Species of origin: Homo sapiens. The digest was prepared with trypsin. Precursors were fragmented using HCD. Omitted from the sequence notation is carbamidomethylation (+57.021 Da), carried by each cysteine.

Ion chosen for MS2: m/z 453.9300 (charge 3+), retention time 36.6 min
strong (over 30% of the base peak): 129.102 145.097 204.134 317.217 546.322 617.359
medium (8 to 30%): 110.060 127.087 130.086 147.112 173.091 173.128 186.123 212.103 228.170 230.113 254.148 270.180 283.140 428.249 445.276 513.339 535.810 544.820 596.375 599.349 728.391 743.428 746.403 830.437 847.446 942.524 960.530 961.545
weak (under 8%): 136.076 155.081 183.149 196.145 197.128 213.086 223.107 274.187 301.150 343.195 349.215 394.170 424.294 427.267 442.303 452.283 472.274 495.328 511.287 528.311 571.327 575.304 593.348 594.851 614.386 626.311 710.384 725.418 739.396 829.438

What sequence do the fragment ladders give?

For the precursor at m/z 453.9300 in charge state 3+, the neutral mass is 1358.768 Da.

y-ion series, C-terminus onward, starting at 19.018 (water plus a proton):
y1 147.112: +128.094 = K
y2 204.134: +57.022 = G
y3 317.217: +113.083 = L/I
y4 445.276: +128.059 = Q
y5 546.322: +101.046 = T
y6 617.359: +71.037 = A
y7 746.403: +129.044 = E
y8 847.446: +101.043 = T
y9 960.530: +113.084 = L/I
Delta (MH+ - last y): 399.25 = a stretch of undetermined residues

The b series goes from the N-terminus, and its starting value is a proton (1.007):
b2 173.091: +172.084 = possibly A + T (order not shown)
b? 513.339: +340.248 = a stretch of undetermined residues
b? 614.386: +101.047 = T
b? 743.428: +129.042 = E

The complement of y 960.530 lies 227.16 from b 173.091: possibly K + V (order not shown)

Result: [172.084][227.16]LTEATQLGK, incomplete where a mass is shown. I and L are not distinguished.

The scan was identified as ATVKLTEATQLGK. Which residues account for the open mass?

172.084 = AT (calculated 172.085)
227.16 = VK (calculated 227.163)
Total: 1358.777 Da calculated, 1358.768 Da from the precursor.

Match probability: 99%
Marked peaks:
  147.11 y1
  204.13 y2
  317.22 y3
  445.28 y4
  546.32 y5
  617.36 y6
  746.40 y7
  847.45 y8
  960.53 y9
  544.82 y10++
  173.09 b2
  513.34 b5
  614.39 b6
  743.43 b7
  129.10 y1-H2O
  130.09 y1-NH3
  186.12 y2-H2O
  427.27 y4-H2O
  428.25 y4-NH3
  528.31 y5-H2O
  599.35 y6-H2O
  728.39 y7-H2O
  829.44 y8-H2O
  942.52 y9-H2O
  535.81 y10-H2O++
  155.08 b2-H2O
  254.15 b3-H2O
  495.33 b5-H2O
  596.38 b6-H2O
  725.42 b7-H2O
  145.10 a2
  212.10 int. TQ-H2O
  228.17 int. VK
  230.11 int. TQ
  283.14 int. ATQ-H2O
  301.15 int. ATQ
  343.20 int. TQL
  442.30 int. TVKL
  472.27 int. KLTE